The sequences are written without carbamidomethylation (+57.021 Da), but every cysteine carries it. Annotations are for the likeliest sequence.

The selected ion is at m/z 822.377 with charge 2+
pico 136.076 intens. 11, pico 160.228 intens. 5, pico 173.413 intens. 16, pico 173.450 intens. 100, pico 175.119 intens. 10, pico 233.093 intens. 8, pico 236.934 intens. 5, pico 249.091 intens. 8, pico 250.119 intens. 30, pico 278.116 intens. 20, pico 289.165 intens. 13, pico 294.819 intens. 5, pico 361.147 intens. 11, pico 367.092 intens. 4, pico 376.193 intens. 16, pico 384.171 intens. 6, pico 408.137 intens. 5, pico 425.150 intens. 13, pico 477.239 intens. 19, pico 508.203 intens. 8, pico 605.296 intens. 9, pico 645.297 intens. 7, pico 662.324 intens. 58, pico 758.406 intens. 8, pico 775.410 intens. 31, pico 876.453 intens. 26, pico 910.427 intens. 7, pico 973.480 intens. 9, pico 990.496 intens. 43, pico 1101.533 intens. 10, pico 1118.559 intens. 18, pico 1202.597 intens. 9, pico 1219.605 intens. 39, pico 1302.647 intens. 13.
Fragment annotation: 175.119 = y1 | 289.165 = y3 | 376.193 = y4 | 477.239 = y5 | 605.296 = y6 | 662.324 = y7 | 775.410 = y8 | 876.453 = y9 | 990.496 = y10 | 1118.559 = y11 | 1219.605 = y12 | 278.116 = b2 | 425.150 = b3 | 645.297 = y7-NH3 | 973.480 = y10-NH3 | 1101.533 = y11-NH3 | 1202.597 = y12-NH3 | 1302.647 = y13-CH4SO | 250.119 = a2 | 249.091 = internal M(+15.99)T | 136.076 = Imm-Y
Sequences that fit:
  NYM(+15.99)TQNTLGQTSGGR (99%)
Chemical formula: C65H106N22O26S
Theoretical neutral mass: 1642.7369 Da
Protein: Autotransporter beta-domain protein (HMPREF0397_1283, D5RDJ8)
Species: Fusobacterium nucleatum

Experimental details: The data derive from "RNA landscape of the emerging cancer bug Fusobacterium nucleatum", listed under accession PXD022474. The specimen is from Fusobacterium nucleatum subsp. nucleatum ATCC 23726. Proteins alkylated, acetone precipitated and trypsin digested; peptides desalted and analysed by nano LC-MS/MS on an Orbitrap Fusion with PicoView ion source. Sample details: strain: ATCC 23726. The digesting enzyme was trypsin. The spectra come from Orbitrap Fusion, and fragmentation was by HCD.